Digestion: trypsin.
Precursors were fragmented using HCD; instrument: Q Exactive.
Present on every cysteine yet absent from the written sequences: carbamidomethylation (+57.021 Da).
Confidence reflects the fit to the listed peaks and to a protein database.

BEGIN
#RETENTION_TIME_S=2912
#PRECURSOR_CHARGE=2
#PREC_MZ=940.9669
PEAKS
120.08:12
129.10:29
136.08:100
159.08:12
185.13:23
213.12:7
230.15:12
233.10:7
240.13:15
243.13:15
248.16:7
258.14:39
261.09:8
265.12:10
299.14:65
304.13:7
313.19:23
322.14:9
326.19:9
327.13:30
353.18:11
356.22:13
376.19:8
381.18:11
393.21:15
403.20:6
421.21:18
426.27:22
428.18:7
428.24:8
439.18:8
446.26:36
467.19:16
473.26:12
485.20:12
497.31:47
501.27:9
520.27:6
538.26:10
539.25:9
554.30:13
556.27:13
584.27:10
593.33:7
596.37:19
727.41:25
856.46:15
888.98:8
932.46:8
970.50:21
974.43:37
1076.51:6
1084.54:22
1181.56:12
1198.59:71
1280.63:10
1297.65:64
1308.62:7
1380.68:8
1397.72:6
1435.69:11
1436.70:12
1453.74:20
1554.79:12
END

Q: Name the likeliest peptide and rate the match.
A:
#1 YYTGVVNNNEMVALQR[+10.0083], probability 99%

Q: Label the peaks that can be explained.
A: 136.08 imm. Y, 1198.59 y10, 299.14 a2, 1297.65 y11, 497.31 y4, 258.14 int(TGV), 327.13 b2, 727.41 y6, 185.13 y1, 313.19 y2, 426.27 y3, 1084.54 y9, 970.50 y8, 1453.74 y13, 596.37 y5, 421.21 int(YTGV), 467.19 b4-H2O, 856.46 y7, 240.13 int(TGV-H2O), 556.27 a5, 1436.70 y13-NH3, 1554.79 y14, 1181.56 y10-NH3, 159.08 int(TG), 485.20 b4, 584.27 b5, 265.12 int(YT), 1280.63 y11-NH3, 322.14 int(YTG), 261.09 int(EM), 428.18 b3, 304.13 int(YTG-H2O), 233.10 int(EM-CO)

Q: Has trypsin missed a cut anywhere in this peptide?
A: Missed cleavages: none.